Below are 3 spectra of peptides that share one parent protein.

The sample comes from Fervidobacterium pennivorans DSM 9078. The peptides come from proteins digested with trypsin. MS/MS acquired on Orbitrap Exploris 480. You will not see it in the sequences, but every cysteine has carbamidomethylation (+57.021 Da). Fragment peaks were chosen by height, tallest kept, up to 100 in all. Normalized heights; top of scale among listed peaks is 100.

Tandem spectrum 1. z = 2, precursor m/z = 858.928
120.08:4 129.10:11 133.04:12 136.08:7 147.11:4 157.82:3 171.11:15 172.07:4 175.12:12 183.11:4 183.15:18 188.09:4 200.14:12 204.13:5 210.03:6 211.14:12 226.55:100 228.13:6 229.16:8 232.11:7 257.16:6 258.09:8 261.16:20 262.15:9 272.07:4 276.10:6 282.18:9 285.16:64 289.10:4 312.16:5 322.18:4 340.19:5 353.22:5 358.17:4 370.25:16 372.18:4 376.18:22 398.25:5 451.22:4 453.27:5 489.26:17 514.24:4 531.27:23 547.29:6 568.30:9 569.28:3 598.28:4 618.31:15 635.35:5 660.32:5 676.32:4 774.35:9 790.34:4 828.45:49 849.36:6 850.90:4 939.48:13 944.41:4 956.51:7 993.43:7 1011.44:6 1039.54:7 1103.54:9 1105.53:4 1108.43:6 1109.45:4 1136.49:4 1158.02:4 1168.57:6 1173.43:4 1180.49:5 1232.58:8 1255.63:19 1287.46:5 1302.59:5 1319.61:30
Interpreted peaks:
  129.10 y1-H2O
  147.11 y1
  171.11 b2
  204.13 y2
  257.16 a3
  261.16 y3
  285.16 b3
  340.19 int PLE
  358.17 y4-H2O
  376.18 y4
  489.26 y5
  568.30 int PLEID
  618.31 y6
  660.32 y12++
  828.45 y8
  939.48 y9-NH3
  956.51 y9
  1039.54 y10-CH4SO
  1103.54 y10
  1232.58 y11
  1302.59 y12-NH3
  1319.61 y12
Ranking:
* IGNISEM(+15.99)QPLEIDGGK (0.99)

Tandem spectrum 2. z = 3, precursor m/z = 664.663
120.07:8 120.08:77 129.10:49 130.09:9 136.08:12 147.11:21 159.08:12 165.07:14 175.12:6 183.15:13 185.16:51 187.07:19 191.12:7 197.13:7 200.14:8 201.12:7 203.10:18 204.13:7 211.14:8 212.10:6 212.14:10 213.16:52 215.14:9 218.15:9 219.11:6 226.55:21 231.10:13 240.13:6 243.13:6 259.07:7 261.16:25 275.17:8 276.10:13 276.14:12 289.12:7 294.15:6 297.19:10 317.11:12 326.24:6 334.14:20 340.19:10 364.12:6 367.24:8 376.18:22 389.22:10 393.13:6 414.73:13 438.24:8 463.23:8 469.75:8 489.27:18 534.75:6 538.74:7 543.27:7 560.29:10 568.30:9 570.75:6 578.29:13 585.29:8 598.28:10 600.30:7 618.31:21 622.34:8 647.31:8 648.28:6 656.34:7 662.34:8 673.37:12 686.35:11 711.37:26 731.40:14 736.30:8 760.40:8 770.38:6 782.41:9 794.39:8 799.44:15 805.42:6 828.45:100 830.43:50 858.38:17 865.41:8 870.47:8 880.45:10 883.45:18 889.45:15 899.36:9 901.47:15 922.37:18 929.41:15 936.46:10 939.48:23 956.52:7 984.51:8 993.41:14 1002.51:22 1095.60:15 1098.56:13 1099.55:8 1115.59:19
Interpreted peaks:
  129.10 y1-H2O
  130.09 y1-NH3
  147.11 y1
  204.13 y2
  212.14 b2-CH4SO
  261.16 y3
  276.14 b2
  340.19 int PLE
  364.12 int SEM(+15.99)
  376.18 y4
  389.22 b3
  414.73 y8++
  469.75 y9-H2O++
  489.27 y5
  560.29 b5
  568.30 int PLEID
  600.30 y6-H2O
  618.31 y6
  656.34 b6-NH3
  673.37 b6
  731.40 y7
  760.40 b7
  828.45 y8
  889.45 b8
  939.48 y9-NH3
  956.52 y9
Ranking:
* M(+15.99)KIGNISEM(+15.99)QPLEIDGGK (0.99)
Probably co-isolated: TENNALTFYQK (2+), giving b2 231.10, y2 275.17, y3 438.24, y5 686.35, y6 799.44, y7 870.47, y9 1098.56

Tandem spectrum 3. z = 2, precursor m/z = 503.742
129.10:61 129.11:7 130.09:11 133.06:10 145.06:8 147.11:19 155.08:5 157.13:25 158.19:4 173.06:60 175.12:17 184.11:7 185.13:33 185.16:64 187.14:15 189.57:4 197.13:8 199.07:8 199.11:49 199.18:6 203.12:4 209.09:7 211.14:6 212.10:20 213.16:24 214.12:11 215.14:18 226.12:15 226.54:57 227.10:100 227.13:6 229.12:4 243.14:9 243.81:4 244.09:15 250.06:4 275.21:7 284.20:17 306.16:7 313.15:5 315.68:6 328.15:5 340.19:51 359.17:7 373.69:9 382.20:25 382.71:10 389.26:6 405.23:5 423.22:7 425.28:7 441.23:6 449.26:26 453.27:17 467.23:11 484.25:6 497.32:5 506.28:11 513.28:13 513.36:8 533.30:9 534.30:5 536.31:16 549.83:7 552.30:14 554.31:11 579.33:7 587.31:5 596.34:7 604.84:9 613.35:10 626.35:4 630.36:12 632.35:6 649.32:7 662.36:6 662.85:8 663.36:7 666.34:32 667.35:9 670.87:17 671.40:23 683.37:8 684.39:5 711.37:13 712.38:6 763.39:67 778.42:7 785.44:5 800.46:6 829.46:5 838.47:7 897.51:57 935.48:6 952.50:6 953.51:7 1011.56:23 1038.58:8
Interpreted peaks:
  129.11 imm R
  145.06 a2
  173.06 b2
  175.12 y1
  244.09 b3
  306.16 y2
  373.69 y6-NH3++
  382.20 y6++
  405.23 y3
  552.30 y4
  649.32 y5-NH3
  666.34 y5
  763.39 y6
Ranking:
* DGAPNFVMR (0.99)
Probably co-isolated: VIAIVNPESAPLKR (3+), giving b2 213.16, b3 284.20, y7 800.46, y8 897.51, y9 1011.56

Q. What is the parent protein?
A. Cupin domain-containing protein (Ferpe_1251, H9UCU3).

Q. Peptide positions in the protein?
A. MKIGNISEMQPLEIDGGK (1-18), IGNISEMQPLEIDGGK (3-18), DGAPNFVMR (29-37).

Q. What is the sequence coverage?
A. 24%, that is 27 of 112 residues.